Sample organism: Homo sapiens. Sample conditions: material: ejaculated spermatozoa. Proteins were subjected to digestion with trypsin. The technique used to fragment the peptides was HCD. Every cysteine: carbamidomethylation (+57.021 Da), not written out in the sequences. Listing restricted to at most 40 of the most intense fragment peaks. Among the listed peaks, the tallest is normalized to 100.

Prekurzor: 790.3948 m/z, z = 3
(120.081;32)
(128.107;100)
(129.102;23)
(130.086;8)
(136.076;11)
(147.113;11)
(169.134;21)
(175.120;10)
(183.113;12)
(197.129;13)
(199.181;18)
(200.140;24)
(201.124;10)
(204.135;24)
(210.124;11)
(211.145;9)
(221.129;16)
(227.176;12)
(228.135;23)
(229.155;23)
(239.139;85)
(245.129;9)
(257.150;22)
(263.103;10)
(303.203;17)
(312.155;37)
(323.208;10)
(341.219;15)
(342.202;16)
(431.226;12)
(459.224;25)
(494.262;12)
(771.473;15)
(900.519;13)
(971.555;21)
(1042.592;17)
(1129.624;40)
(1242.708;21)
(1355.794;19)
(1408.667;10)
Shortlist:
1) [Acetyl]-ITFPVDFVTGDKFDENAQVGK [0.90]
Modified residues: acetylation on the N-terminus | Molecular formula: C108H161N25O35 | Intensity explained: 50% | Bonds covered: 5 of 20 | From protein: Phosphoglycerate kinase 2 (PGK2, P07205) | Residues: 280-300 | Species: Homo sapiens | Residues whose order the peaks leave open: I1-T2, F3-V8, T9-Q18
Interpreted peaks: 128.107 a(1), 239.139 b(2)-H2O, 312.155 PVD internal, 120.081 imm. F, 459.224 FPVD internal, 204.135 y(2), 129.102 y(1)-H2O, 229.155 a(2), 257.150 b(2), 303.203 y(3), 147.113 y(1), 1408.667 y(13), 130.086 y(1)-NH3